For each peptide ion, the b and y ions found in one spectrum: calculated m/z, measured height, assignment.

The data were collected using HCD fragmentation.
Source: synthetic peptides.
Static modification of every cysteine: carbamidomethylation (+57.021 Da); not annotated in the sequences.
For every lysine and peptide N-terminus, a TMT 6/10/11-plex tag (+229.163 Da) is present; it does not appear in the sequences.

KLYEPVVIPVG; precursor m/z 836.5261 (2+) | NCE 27
(272.160 : 37) (y3)
(385.245 : 6) (y4)
(594.873 : 11) (b6²⁺)
(644.407 : 57) (b7²⁺)
(700.950 : 100) (b8²⁺)
(749.476 : 2) (b9²⁺)
(799.010 : 5) (b10²⁺)
(992.618 : 3) (b4)
(1188.739 : 2) (b6)
(1287.808 : 6) (b7)
(1400.892 : 18) (b8)

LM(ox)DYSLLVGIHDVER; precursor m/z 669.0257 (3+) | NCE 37
(175.119 : 23) (y1)
(304.162 : 4) (y2)
(328.162 : 40) (y5²⁺)
(343.254 : 10) (b1)
(403.230 : 30) (y3)
(413.214 : 16) (y7²⁺)
(462.749 : 14) (y8²⁺)
(490.290 : 6) (b2)
(518.257 : 27) (y4)
(575.833 : 1) (y10²⁺)
(605.317 : 30) (b3)
(655.316 : 46) (y5)
(768.400 : 26) (y6)
(825.421 : 100) (y7)
(855.412 : 52) (b5)
(924.490 : 65) (y8)
(968.496 : 54) (b6)
(1037.574 : 22) (y9)
(1081.580 : 21) (b7)
(1150.658 : 4) (y10)
(1180.649 : 4) (b8)
(1237.690 : 10) (y11)

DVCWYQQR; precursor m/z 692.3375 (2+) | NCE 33
(175.119 : 91) (y1)
(303.178 : 14) (y2)
(345.197 : 100) (b1)
(431.236 : 13) (y3)
(444.266 : 33) (b2)
(594.299 : 14) (y4)
(604.296 : 59) (b3)
(780.379 : 14) (y5)
(790.376 : 52) (b4)
(940.409 : 22) (y6)
(953.439 : 33) (b5)
(1039.478 : 36) (y7)
(1081.497 : 18) (b6)
(1209.556 : 10) (b7)

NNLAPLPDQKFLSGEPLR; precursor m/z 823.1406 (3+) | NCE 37
(175.119 : 38) (y1)
(288.203 : 1) (y2)
(344.213 : 21) (b1)
(385.256 : 50) (y3)
(458.256 : 50) (b2)
(514.298 : 2) (y4)
(571.340 : 69) (b3)
(638.385 : 5) (y9²⁺)
(642.377 : 100) (b4)
(658.352 : 14) (y6)
(702.414 : 81) (y10²⁺)
(739.430 : 7) (b5)
(759.927 : 2) (y11²⁺)
(771.436 : 11) (y7)
(775.459 : 10) (b10²⁺)
(808.454 : 47) (y12²⁺)
(848.993 : 8) (b11²⁺)
(852.514 : 27) (b6)
(864.996 : 5) (y13²⁺)
(905.535 : 6) (b12²⁺)
(913.522 : 39) (y14²⁺)
(918.504 : 16) (y8)
(949.051 : 22) (b13²⁺)
(977.562 : 5) (b14²⁺)
(1005.583 : 5) (y16²⁺)
(1042.083 : 19) (b15²⁺)
(1062.604 : 4) (y17²⁺)
(1064.594 : 24) (b8)
(1090.609 : 3) (b16²⁺)
(1147.151 : 12) (b17²⁺)
(1192.652 : 2) (b9)
(1275.762 : 4) (y9)
(1403.821 : 8) (y10)
(1518.848 : 4) (y11)
(1615.901 : 18) (y12)
(1728.985 : 2) (y13)
(1826.037 : 13) (y14)
(1897.074 : 3) (y15)

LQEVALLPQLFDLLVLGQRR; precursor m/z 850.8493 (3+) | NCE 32
(175.119 : 17) (y1)
(315.196 : 1) (y5²⁺)
(343.254 : 25) (b1)
(364.730 : 3) (y6²⁺)
(421.272 : 4) (y7²⁺)
(471.313 : 13) (b2)
(477.814 : 100) (y8²⁺)
(516.300 : 6) (y4)
(535.327 : 6) (y9²⁺)
(600.355 : 17) (b3)
(608.862 : 3) (y10²⁺)
(629.384 : 6) (y5)
(665.404 : 4) (y11²⁺)
(699.424 : 16) (b4)
(728.453 : 6) (y6)
(729.433 : 3) (y12²⁺)
(770.461 : 38) (b5)
(777.959 : 32) (y13²⁺)
(834.501 : 7) (y14²⁺)
(883.545 : 52) (b6)
(891.043 : 7) (y15²⁺)
(926.562 : 14) (y16²⁺)
(954.621 : 7) (y8)
(976.096 : 17) (y17²⁺)
(996.629 : 65) (b7)
(1040.618 : 9) (y18²⁺)
(1069.648 : 3) (y9)
(1104.647 : 20) (y19²⁺)
(1188.714 : 12) (b19²⁺)
(1216.716 : 4) (y10)
(1221.740 : 3) (b9)
(1554.911 : 3) (y13)
(1596.920 : 3) (b12)

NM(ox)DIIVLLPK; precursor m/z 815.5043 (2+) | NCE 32
(344.213 : 8) (b1)
(376.276 : 10) (y1)
(473.328 : 100) (y2)
(491.249 : 2) (b2)
(586.413 : 20) (y3)
(606.275 : 16) (b3)
(699.497 : 15) (y4)
(719.360 : 10) (b4)
(798.565 : 13) (y5)
(832.444 : 13) (b5)
(911.649 : 9) (y6)
(931.512 : 15) (b6)
(1024.733 : 8) (y7)
(1044.596 : 17) (b7)
(1139.760 : 2) (y8)
(1157.680 : 14) (b8)

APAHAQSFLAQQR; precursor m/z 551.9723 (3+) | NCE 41
(175.119 : 30) (y1)
(301.207 : 18) (b1)
(303.178 : 5) (y2)
(303.682 : 39) (b4²⁺)
(339.200 : 13) (b5²⁺)
(398.260 : 9) (b2)
(403.230 : 7) (b6²⁺)
(446.746 : 5) (b7²⁺)
(469.297 : 100) (b3)
(502.273 : 13) (y4)
(520.280 : 3) (b8²⁺)
(593.310 : 1) (y10²⁺)
(606.356 : 11) (b4)
(615.357 : 13) (y5)
(677.393 : 5) (b5)
(762.426 : 11) (y6)
(849.458 : 23) (y7)
(892.484 : 2) (b7)
(977.516 : 11) (y8)
(1048.553 : 12) (y9)

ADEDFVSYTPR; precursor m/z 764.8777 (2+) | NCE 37
(175.119 : 30) (y1)
(272.172 : 31) (y2)
(301.207 : 22) (b1)
(312.161 : 7) (y5²⁺)
(373.219 : 8) (y3)
(416.234 : 54) (b2)
(545.277 : 14) (b3)
(623.315 : 16) (y5)
(660.304 : 100) (b4)
(722.383 : 9) (y6)
(807.372 : 67) (b5)
(869.452 : 67) (y7)
(906.441 : 33) (b6)
(984.479 : 17) (y8)
(993.473 : 37) (b7)
(1113.521 : 36) (y9)
(1156.536 : 11) (b8)
(1228.548 : 15) (y10)
(1257.584 : 10) (b9)
(1354.636 : 14) (b10)

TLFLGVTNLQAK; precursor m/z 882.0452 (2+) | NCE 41
(331.218 : 95) (b1)
(376.276 : 53) (y1)
(444.302 : 98) (b2)
(447.313 : 51) (y2)
(530.322 : 2) (y8²⁺)
(575.371 : 32) (y3)
(591.370 : 100) (b3)
(688.456 : 16) (y4)
(704.454 : 43) (b4)
(761.476 : 64) (b5)
(802.498 : 14) (y5)
(860.544 : 25) (b6)
(903.546 : 21) (y6)
(961.592 : 12) (b7)
(1002.615 : 4) (y7)
(1059.636 : 18) (y8)
(1075.635 : 15) (b8)
(1172.720 : 8) (y9)
(1188.719 : 7) (b9)
(1316.778 : 3) (b10)
(1319.788 : 4) (y10)
(1387.815 : 1) (b11)
(1432.873 : 1) (y11)

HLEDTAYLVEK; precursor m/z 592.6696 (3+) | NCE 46
(184.118 : 7) (b1²⁺)
(240.660 : 7) (b2²⁺)
(305.182 : 27) (b3²⁺)
(362.695 : 44) (b4²⁺)
(367.229 : 100) (b1)
(376.276 : 61) (y1)
(413.219 : 13) (b5²⁺)
(448.737 : 2) (b6²⁺)
(480.313 : 38) (b2)
(505.318 : 78) (y2)
(604.387 : 48) (y3)
(609.356 : 24) (b3)
(717.471 : 12) (y4)
(724.383 : 63) (b4)
(825.430 : 30) (b5)
(880.534 : 3) (y5)
(896.468 : 27) (b6)
(1059.531 : 6) (b7)

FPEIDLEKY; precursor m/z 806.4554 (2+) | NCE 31
(377.239 : 100) (b1)
(474.291 : 2) (b2)
(539.339 : 23) (y2)
(603.334 : 14) (b3)
(618.340 : 7) (y8²⁺)
(668.382 : 12) (y3)
(715.918 : 19) (b8²⁺)
(716.418 : 23) (b4)
(781.466 : 40) (y4)
(831.445 : 36) (b5)
(896.493 : 17) (y5)
(944.529 : 5) (b6)
(1009.577 : 14) (y6)
(1073.572 : 12) (b7)
(1138.619 : 5) (y7)
(1235.672 : 99) (y8)

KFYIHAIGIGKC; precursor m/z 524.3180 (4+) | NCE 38
(179.048 : 6) (y1)
(294.218 : 2) (b1²⁺)
(367.752 : 5) (b2²⁺)
(383.239 : 40) (b5³⁺)
(406.918 : 13) (b6³⁺)
(449.284 : 36) (b3²⁺)
(463.620 : 4) (b8³⁺)
(505.826 : 100) (b4²⁺)
(536.306 : 5) (y2)
(574.355 : 41) (b5²⁺)
(593.328 : 39) (y3)
(609.874 : 19) (b6²⁺)
(666.416 : 2) (b7²⁺)
(694.926 : 5) (b8²⁺)
(706.412 : 7) (y4)
(763.433 : 29) (y5)
(876.517 : 6) (y6)
(897.560 : 3) (b3)
(947.555 : 2) (y7)
(1010.644 : 4) (b4)